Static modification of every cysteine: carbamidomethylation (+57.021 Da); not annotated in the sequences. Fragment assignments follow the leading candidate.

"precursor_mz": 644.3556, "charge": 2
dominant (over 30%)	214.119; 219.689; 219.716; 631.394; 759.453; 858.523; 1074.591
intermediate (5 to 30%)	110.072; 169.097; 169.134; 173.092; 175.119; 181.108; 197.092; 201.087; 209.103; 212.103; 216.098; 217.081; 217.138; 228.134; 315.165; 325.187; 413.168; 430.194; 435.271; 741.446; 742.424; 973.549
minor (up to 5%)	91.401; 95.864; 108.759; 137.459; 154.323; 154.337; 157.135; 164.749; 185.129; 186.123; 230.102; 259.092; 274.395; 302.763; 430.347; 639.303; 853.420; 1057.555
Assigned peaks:
y1 175.119
y3 435.271
y5 631.394
y6 759.453
y7 858.523
y8 973.549
y9 1074.591
b2 214.119
b3 315.165
b4 430.194
y6-NH3 742.424
b2-NH3 197.092
b4-NH3 413.168
a2 186.123
int. NT 216.098
int. TD 217.081
int. VQ 228.134
int. VQP 325.187
Plausible peptides:
1. VNTDVQPVFIR (confident)
Mods: none; Error: -1.3 ppm; Protein match: Stretchin-Mlck, isoform R (Strn-Mlck, A1ZA73); Species: Drosophila melanogaster

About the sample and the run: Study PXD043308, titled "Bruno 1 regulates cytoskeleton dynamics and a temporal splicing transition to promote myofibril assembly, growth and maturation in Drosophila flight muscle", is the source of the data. Biological source: Drosophila melanogaster. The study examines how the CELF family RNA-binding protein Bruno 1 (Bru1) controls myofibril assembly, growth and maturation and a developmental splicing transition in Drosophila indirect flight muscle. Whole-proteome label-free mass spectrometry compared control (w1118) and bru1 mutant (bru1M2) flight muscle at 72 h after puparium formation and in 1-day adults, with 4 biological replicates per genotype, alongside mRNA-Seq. Sample details: material: flight muscle. Protease used: trypsin. Fragment spectra were generated by HCD and measured on Q Exactive HF.